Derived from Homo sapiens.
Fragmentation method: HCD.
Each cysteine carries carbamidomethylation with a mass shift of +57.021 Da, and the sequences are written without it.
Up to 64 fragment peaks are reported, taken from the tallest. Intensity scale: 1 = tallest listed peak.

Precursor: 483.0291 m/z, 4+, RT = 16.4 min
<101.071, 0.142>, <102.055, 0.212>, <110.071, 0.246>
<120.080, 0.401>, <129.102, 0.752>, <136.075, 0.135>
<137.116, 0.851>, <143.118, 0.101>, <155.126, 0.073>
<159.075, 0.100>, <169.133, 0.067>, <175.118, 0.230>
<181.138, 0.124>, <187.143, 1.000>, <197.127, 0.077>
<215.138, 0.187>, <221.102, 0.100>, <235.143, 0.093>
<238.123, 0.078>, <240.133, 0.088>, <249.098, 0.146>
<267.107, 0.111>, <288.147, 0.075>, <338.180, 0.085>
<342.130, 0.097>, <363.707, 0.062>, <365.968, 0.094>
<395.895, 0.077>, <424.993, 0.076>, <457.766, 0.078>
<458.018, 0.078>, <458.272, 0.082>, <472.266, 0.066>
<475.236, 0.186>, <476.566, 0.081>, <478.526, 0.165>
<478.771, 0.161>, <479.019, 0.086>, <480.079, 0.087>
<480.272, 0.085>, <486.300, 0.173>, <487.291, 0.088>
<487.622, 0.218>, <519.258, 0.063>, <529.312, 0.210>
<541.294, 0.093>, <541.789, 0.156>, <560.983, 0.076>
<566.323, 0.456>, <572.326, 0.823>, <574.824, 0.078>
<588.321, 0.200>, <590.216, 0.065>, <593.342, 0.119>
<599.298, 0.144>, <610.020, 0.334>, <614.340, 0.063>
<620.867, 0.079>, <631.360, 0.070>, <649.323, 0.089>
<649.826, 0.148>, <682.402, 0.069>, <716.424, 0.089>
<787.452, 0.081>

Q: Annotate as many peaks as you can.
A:
175.118 → y1 +R
338.180 → y2 +Y
475.236 → y3 +H
238.123 → y3^2
588.321 → y4 +I
716.424 → y5 +K
787.452 → y6 +A
458.272 → y7^2 +K
486.300 → y11^3
529.312 → y12^3 +E
572.326 → y13^3 +E
610.020 → y14^3 +L
457.766 → y14^4
215.138 → b2 +TL
197.127 → b2-18
187.143 → a2
478.526 → parent-18^4
478.771 → parent-17^4
102.055 → imm. E
110.071 → imm. H
136.075 → imm. Y
458.018 → y14^4 isotope
479.019 → parent-17^4 isotope

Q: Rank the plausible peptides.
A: TLEEKRKEKAKIHYR, probability 0.99